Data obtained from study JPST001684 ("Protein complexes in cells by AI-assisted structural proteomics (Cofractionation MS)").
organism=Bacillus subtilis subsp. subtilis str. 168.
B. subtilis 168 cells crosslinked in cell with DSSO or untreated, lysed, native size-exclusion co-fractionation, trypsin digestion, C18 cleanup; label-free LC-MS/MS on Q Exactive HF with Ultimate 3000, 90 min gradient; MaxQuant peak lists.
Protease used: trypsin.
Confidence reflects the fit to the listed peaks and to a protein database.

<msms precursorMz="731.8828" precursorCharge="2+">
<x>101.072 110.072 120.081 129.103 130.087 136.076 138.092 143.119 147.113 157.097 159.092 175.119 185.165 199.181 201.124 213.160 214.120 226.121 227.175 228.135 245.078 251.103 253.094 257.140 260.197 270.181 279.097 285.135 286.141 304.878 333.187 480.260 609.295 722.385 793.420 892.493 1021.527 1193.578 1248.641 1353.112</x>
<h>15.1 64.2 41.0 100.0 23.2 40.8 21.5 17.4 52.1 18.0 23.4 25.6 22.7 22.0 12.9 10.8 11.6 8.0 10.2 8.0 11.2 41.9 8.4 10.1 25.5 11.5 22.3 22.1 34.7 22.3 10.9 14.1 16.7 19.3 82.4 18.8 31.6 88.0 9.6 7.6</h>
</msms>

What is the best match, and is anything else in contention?
GVIGDEVALEFGTR
Confidence: very high
Not ruled out: none found

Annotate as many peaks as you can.
ion	m/z
imm(F)	120.081
a2	129.103
b2	157.097
y1	175.119
int. VI-28	185.165
int. VI	213.160
int. DE	245.078
b3	270.181
int. IGD	286.141
y3	333.187
y4	480.260
y5	609.295
y6	722.385
y7	793.420
y8	892.493
y9	1021.527
y11	1193.578

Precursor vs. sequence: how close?
The m/z calculates to 731.8805, so the error is +3.2 ppm.

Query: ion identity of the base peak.
The peak at m/z 129.103 is assigned to a2, which represents the first 2 residues (GV), charge 1+, minus CO.

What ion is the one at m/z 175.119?
The signal at m/z 175.119 corresponds to y1, namely the last residue (R), charge 1+.